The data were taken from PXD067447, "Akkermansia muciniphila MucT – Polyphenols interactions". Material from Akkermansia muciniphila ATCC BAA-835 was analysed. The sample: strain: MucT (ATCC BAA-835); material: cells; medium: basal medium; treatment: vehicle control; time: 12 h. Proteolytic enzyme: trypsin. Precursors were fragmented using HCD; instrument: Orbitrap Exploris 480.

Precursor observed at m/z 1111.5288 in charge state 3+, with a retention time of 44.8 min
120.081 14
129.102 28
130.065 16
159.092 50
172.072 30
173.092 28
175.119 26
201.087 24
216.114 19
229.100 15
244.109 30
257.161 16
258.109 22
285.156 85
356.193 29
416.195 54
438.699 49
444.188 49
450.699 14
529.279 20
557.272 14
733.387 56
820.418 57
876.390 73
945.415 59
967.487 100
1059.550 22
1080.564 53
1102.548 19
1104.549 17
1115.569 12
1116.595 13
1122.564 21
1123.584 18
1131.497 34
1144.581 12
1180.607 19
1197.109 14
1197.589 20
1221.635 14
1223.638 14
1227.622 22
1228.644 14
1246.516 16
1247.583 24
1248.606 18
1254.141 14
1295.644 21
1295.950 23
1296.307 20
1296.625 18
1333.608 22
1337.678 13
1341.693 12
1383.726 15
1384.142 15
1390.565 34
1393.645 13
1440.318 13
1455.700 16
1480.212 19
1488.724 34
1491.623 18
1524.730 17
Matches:
1. NGLAPLN[+0.9840]CDEHTLEQLQNNFIFSPSSSVTR, 25%
2. NGLAPLNCDEHTLEQ[+0.9840]LQNNFIFSPSSSVTR, 20%
3. NGLAPLNCDEHTLEQLQ[+0.9840]NNFIFSPSSSVTR, 20%
4. NGLAPLNCDEHTLEQLQN[+0.9840]NFIFSPSSSVTR, 20%
Protein: Alpha/beta hydrolase (Amuc_0194, B2UM89) | Location: 369-398 | Organism: Akkermansia muciniphila | Precursor neutral mass: 3331.565 Da
Annotated peaks (best match): immonium F 120.081, b2 172.072, y1 175.119, a3 257.161, b3 285.156, b4 356.193, y7 733.387, y8 820.418, y9 967.487, y10 1080.564, y20-NH3++ 1144.581, y12 1341.693, y24++ 1384.142, y26-H2O++ 1480.212, y27++ 1524.730